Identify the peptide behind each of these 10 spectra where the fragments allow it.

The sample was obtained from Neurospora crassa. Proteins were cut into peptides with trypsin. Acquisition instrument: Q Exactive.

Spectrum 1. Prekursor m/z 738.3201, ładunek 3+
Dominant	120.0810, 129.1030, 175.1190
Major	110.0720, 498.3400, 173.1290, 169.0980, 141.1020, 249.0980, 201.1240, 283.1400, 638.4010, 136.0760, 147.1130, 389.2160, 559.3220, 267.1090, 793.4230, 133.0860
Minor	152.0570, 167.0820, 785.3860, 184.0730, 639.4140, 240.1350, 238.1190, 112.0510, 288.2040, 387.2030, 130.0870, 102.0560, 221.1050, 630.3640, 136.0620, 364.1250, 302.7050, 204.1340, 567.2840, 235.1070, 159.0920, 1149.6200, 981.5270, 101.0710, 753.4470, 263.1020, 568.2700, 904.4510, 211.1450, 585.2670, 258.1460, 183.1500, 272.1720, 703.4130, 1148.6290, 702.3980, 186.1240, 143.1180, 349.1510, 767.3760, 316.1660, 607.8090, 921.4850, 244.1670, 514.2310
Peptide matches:
1. EHDES[+79.9663]EEEKVQYAGLGGAGK, 0.90
Modifications: phosphorylation on S5; Molecular formula: C89H138N25O39P; Protein: DUF726 domain-containing protein (NCU02747, Q7SGA3); Position in protein: 295-314; Protein's organism: Neurospora crassa
Peak labels: 101.0710 is immonium Q, 102.0560 is a1, 110.0720 is immonium H, 129.1030 is y1-H2O, 130.0870 is y1-NH3, 136.0760 is immonium Y, 147.1130 is y1, 186.1240 is y2-H2O, 204.1340 is y2, 249.0980 is b2-H2O, 258.1460 is y3-NH3, 267.1090 is b2, 364.1250 is b3-H2O, 389.2160 is y5, 559.3220 is y7, 630.3640 is y8, 793.4230 is y9, 904.4510 is y10-NH3, 921.4850 is y10, 1148.6290 is y12

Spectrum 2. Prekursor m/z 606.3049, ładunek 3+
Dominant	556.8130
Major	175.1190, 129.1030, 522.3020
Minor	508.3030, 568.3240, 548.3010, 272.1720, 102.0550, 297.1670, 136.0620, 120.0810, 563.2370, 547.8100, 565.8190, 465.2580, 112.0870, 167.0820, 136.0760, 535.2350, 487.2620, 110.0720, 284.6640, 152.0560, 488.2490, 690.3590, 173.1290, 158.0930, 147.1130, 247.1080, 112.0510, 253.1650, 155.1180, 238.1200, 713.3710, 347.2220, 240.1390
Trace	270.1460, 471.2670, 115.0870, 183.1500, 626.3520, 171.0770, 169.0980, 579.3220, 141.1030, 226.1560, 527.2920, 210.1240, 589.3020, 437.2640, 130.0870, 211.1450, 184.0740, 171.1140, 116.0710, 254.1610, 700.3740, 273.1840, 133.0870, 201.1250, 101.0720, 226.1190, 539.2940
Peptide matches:
1. RLGQGTSIAS[+79.9663]PTPPAQR, 0.75
2. RLGQGTSIASPT[+79.9663]PPAQR, 0.15
The doubt is over which residue is modified.
Protein: Uncharacterized protein (NCU08709, Q1K8W1); Position in protein: 99-115; Protein's organism: Neurospora crassa
Peak labels (top candidate): 101.0720 is immonium Q, 112.0870 is immonium R-NH3, 158.0930 is y1-NH3, 175.1190 is y1, 253.1650 is b2-NH3, 284.6640 is y5^2+, 437.2640 is b4-H2O, 471.2670 is y4, 568.3240 is y5, 700.3740 is b7

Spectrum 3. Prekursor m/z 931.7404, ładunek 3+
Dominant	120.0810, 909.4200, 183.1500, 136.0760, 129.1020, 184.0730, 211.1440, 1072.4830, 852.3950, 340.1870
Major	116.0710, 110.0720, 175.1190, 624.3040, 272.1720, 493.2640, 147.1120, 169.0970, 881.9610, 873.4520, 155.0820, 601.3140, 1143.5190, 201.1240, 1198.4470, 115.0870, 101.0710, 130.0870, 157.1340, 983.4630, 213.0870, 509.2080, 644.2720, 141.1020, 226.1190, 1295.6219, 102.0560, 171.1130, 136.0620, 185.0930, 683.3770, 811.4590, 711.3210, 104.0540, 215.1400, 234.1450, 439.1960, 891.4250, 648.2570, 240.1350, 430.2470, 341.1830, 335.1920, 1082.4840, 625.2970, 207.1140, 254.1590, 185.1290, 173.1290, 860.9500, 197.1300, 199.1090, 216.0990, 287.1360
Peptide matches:
1. ATNST[+79.9663]PDKGMDPLEIAYGPMMGTTSK, 0.70
2. ATNS[+79.9663]TPDKGMDPLEIAYGPMMGTTSK, 0.15
3. another sequence or form, 0.15
The doubt is over which residue is modified.
Protein: DUF300 domain-containing protein (NCU07701, Q7S9K5); Position in protein: 496-521; Protein's organism: Neurospora crassa
Peak labels (top candidate): 102.0560 is immonium E, 104.0540 is immonium M, 129.1020 is y1-H2O, 130.0870 is y1-NH3, 136.0760 is immonium Y, 147.1120 is y1, 155.0820 is b2-H2O, 234.1450 is y2, 287.1360 is b3, 335.1920 is y3, 340.1870 is internal PLE, 341.1830 is internal PDK, 493.2640 is y5, 624.3040 is y6, 644.2720 is internal PDKGMD, 648.2570 is b12^2+, 852.3950 is y8, 909.4200 is y9, 1072.4830 is y10, 1143.5190 is y11, 1198.4470 is b11

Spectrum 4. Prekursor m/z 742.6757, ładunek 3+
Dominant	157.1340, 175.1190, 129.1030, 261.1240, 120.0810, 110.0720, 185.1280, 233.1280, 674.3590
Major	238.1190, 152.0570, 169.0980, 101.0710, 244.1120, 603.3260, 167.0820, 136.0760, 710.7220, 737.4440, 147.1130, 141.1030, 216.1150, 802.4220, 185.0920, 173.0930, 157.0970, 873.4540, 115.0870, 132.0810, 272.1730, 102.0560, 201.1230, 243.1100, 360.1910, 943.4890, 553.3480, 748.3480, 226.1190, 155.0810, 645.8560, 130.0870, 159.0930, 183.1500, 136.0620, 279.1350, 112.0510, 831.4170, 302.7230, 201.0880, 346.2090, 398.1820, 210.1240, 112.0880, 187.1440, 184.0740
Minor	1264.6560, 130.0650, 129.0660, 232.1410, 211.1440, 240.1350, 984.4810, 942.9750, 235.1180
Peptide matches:
1. GWAS[+79.9663]PFREVDQAQASNAGVR, 0.90
Modifications: phosphorylation on S4; Molecular formula: C92H141N30O33P; Protein: Two-component system protein A (hcp-1, Q7RZ05); Position in protein: 828-847; Protein's organism: Neurospora crassa
Peak labels: 101.0710 is immonium Q, 102.0560 is immonium E, 112.0880 is immonium R-NH3, 120.0810 is immonium F, 159.0930 is immonium W, 175.1190 is y1, 216.1150 is a2, 243.1100 is internal NAG, 244.1120 is b2, 603.3260 is y6, 674.3590 is y7, 802.4220 is y8, 873.4540 is y9, 942.9750 is y18-H3PO4^2+, 984.4810 is y10-NH3

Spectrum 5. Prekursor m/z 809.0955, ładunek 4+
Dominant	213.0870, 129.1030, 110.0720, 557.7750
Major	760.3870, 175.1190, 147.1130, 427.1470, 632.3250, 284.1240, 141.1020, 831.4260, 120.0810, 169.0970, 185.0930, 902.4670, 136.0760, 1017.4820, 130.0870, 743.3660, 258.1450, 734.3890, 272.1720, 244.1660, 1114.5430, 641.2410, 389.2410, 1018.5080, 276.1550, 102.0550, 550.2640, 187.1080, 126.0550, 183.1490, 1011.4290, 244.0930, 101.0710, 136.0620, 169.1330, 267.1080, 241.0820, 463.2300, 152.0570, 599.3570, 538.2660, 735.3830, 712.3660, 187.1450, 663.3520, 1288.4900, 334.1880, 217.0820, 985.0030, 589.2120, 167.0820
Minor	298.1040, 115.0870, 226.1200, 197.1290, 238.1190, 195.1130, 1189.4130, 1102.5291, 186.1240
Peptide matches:
1. KDDDDS[+79.9663]ESADEVPVHESLAPDAAQNEIEK, 0.50
2. KDDDDSES[+79.9663]ADEVPVHESLAPDAAQNEIEK, 0.40
The doubt is over which residue is modified.
Protein: Nucleolar protein 12 (nop-12, Q7S2L7); Position in protein: 169-197; Protein's organism: Neurospora crassa
Peak labels (top candidate): 101.0710 is immonium Q, 102.0550 is immonium E, 110.0720 is immonium H, 129.1030 is y1-H2O, 130.0870 is y1-NH3, 147.1130 is y1, 226.1200 is b2-H2O, 258.1450 is y2-H2O, 276.1550 is y2, 284.1240 is internal APD, 334.1880 is internal PVH, 389.2410 is y3, 463.2300 is internal PVHE, 550.2640 is internal PVHES, 557.7750 is y10^2+, 589.2120 is b5, 632.3250 is y5, 663.3520 is internal PVHESL, 743.3660 is y6-NH3, 760.3870 is y6, 831.4260 is y7, 902.4670 is y8, 1011.4290 is b19-H3PO4^2+, 1017.4820 is y9, 1114.5430 is y10, 1189.4130 is b11-H3PO4, 1288.4900 is b12-H3PO4

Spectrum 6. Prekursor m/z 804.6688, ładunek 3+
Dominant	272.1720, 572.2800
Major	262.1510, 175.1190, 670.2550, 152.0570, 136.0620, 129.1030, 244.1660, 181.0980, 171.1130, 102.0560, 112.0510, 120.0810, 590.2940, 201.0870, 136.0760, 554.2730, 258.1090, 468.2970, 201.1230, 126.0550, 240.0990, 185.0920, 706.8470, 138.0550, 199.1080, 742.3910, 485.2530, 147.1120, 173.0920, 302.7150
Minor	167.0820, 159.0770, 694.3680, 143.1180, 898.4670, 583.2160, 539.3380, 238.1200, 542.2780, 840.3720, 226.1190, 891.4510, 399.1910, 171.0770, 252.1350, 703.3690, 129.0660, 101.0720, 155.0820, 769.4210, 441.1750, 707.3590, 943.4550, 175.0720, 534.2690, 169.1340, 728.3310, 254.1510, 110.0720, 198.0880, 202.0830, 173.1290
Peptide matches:
1. SSTGGSFYDPTAEASNGISGSS[+79.9663]PR, 0.80
2. SSTGGSFYDPTAEASNGISGS[+79.9663]SPR, 0.10
The doubt is over which residue is modified.
Protein: Chromatin-remodeling ATPase INO80 (crf2-1, Q872I5); Position in protein: 276-299; Protein's organism: Neurospora crassa
Peak labels (top candidate): 102.0560 is immonium E, 120.0810 is immonium F, 136.0760 is immonium Y, 175.0720 is b2, 175.1190 is y1, 202.0830 is internal GGS, 258.1090 is b3-H2O, 272.1720 is y2, 399.1910 is internal PTAE, 485.2530 is y5-H3PO4, 572.2800 is y6-H3PO4, 583.2160 is y5, 670.2550 is y6, 706.8470 is y15-H3PO4^2+, 742.3910 is y8-H3PO4, 840.3720 is y8, 943.4550 is y10-H3PO4

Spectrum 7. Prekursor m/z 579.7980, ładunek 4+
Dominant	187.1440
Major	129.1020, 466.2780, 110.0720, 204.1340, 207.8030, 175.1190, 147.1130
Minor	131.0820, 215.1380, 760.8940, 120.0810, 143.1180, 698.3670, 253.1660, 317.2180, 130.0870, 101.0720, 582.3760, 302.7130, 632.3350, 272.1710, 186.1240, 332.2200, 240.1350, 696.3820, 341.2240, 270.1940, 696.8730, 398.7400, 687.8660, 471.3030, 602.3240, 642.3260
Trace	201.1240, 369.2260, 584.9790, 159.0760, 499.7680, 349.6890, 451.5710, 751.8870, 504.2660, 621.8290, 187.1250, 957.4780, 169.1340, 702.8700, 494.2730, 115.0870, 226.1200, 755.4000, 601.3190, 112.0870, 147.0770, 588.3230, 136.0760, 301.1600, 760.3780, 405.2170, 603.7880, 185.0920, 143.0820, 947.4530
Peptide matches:
1. IRPSKVDSDLDSIRST[+79.9663]PPPR, 0.40
2. IRPSKVDSDLDS[+79.9663]IRSTPPPR, 0.25
3. IRPSKVDSDLDSIRS[+79.9663]TPPPR, 0.15
4. IRPSKVDS[+79.9663]DLDSIRSTPPPR, 0.05
The doubt is over which residue is modified.
Protein: INO80 chromatin remodeling complex (NCU01362, Q1K6N4); Position in protein: 393-412; Protein's organism: Neurospora crassa
Peak labels (top candidate): 112.0870 is immonium R-NH3, 175.1190 is y1, 253.1660 is b2-NH3, 270.1940 is b2, 272.1710 is y2, 332.2200 is b6-H2O^2+, 341.2240 is b6^2+, 369.2260 is y3, 398.7400 is b7^2+, 466.2780 is y4, 499.7680 is b9^2+, 582.3760 is b5

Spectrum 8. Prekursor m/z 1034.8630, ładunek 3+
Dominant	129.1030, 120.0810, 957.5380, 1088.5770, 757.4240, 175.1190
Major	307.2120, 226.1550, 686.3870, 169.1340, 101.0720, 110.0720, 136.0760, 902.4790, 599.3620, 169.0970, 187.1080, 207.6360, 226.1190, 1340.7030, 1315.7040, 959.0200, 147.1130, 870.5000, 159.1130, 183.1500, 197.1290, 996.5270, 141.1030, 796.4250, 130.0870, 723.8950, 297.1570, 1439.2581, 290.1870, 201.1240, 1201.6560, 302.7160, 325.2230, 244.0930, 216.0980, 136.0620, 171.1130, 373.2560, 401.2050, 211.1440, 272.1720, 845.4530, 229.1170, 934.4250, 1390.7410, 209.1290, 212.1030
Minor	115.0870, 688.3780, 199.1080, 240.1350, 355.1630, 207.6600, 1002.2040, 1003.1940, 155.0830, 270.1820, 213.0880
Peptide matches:
1. KPVGGVGS[+79.9663]RPGTAGTAAGSVNLMSLASPEVVR, 0.55
2. KPVGGVGSRPGT[+79.9663]AGTAAGSVNLMSLASPEVVR, 0.15
3. KPVGGVGSRPGTAGT[+79.9663]AAGSVNLMSLASPEVVR, 0.15
The doubt is over which residue is modified.
Protein: LAlv9 family protein (NCU07023, V5IMN4); Position in protein: 759-790; Protein's organism: Neurospora crassa
Peak labels (top candidate): 155.0830 is internal PG, 159.1130 is internal SV-CO, 169.0970 is internal SV-H2O, 169.1340 is internal PV-CO, 175.1190 is y1, 187.1080 is internal SV, 197.1290 is internal PV, 201.1240 is internal SL, 209.1290 is b2-NH3, 216.0980 is internal AGS, 226.1550 is b2, 229.1170 is internal EV, 307.2120 is b3-H2O, 325.2230 is b3, 373.2560 is y3, 686.3870 is y6, 688.3780 is b16-H3PO4^2+, 723.8950 is b17-H3PO4^2+, 757.4240 is y7, 845.4530 is b20-H3PO4^2+, 870.5000 is y8, 902.4790 is b21-H3PO4^2+, 957.5380 is y9, 959.0200 is b22-H3PO4^2+, 1002.2040 is prec-H3PO4^3+, 1088.5770 is y10, 1201.6560 is y11, 1315.7040 is y12, 1340.7030 is y29-H3PO4^2+

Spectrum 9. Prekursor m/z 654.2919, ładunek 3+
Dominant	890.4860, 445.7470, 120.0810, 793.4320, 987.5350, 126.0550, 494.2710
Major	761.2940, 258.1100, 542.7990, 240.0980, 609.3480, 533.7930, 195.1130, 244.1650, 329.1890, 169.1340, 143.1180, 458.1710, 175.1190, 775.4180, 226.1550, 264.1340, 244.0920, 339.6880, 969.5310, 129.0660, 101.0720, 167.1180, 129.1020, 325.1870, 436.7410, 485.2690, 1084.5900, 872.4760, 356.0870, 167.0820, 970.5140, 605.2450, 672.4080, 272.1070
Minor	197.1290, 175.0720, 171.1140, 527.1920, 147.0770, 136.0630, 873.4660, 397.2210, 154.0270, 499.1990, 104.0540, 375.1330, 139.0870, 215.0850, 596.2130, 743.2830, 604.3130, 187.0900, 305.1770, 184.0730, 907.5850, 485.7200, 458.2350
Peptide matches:
1. SST[+79.9663]MGADFPPPPSPHSLR, 0.55
2. S[+79.9663]STMGADFPPPPSPHSLR, 0.15
3. SS[+79.9663]TMGADFPPPPSPHSLR, 0.15
The doubt is over which residue is modified.
Protein: GTPase FZO1 (uvs-5, Q7RXS3); Position in protein: 172-189; Protein's organism: Neurospora crassa
Peak labels (top candidate): 101.0720 is internal GA-CO, 104.0540 is immonium M, 120.0810 is immonium F, 129.0660 is internal GA, 147.0770 is a2, 167.1180 is internal PP-CO, 175.0720 is b2, 175.1190 is y1, 195.1130 is internal PP, 244.0920 is internal GAD, 258.1100 is b3-H3PO4, 305.1770 is y5^2+, 339.6880 is y6-H2O^2+, 356.0870 is b3, 375.1330 is internal MGAD, 397.2210 is y7^2+, 436.7410 is y8-H2O^2+, 445.7470 is y8^2+, 485.2690 is y9-H2O^2+, 494.2710 is y9^2+, 533.7930 is y10-H2O^2+, 542.7990 is y10^2+, 609.3480 is y5, 775.4180 is y7-H2O, 793.4320 is y7, 872.4760 is y8-H2O, 873.4660 is y8-NH3, 890.4860 is y8, 969.5310 is y9-H2O, 970.5140 is y9-NH3, 987.5350 is y9, 1084.5900 is y10

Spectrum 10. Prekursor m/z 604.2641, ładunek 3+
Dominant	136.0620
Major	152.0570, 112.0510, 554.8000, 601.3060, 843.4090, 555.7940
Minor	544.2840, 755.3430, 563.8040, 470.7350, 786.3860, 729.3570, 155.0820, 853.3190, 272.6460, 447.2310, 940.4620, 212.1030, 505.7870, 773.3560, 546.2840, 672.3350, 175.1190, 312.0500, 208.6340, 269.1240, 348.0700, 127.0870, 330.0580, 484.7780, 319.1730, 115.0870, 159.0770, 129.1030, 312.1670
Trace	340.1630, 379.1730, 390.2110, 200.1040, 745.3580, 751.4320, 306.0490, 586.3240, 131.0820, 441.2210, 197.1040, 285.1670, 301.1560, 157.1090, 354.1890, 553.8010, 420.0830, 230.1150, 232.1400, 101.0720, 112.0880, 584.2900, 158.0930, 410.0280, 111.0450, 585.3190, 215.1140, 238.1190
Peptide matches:
1. RQS[+79.9663]SSSGTPGGGAGPGASGR, 0.40
2. RQSS[+79.9663]SSGTPGGGAGPGASGR, 0.20
3. RQSSS[+79.9663]SGTPGGGAGPGASGR, 0.15
4. RQSSSS[+79.9663]GTPGGGAGPGASGR, 0.15
The doubt is over which residue is modified.
Protein: Uncharacterized protein (NCU01737, F5HG24); Position in protein: 895-914; Protein's organism: Neurospora crassa
Peak labels (top candidate): 101.0720 is immonium Q, 112.0880 is immonium R-NH3, 157.1090 is y1-H2O, 158.0930 is y1-NH3, 175.1190 is y1, 212.1030 is internal PGG, 215.1140 is y2-NH3, 232.1400 is y2, 269.1240 is internal PGGG, 272.6460 is y6^2+, 285.1670 is b2, 301.1560 is y7^2+, 319.1730 is y3, 340.1630 is internal PGGGA, 354.1890 is b3-H3PO4, 390.2110 is y4, 441.2210 is b4-H3PO4, 447.2310 is y5, 470.7350 is y12^2+, 544.2840 is y6, 601.3060 is y7, 729.3570 is y9, 773.3560 is b8-H3PO4, 786.3860 is y10, 843.4090 is y11, 853.3190 is b8-H2O, 940.4620 is y12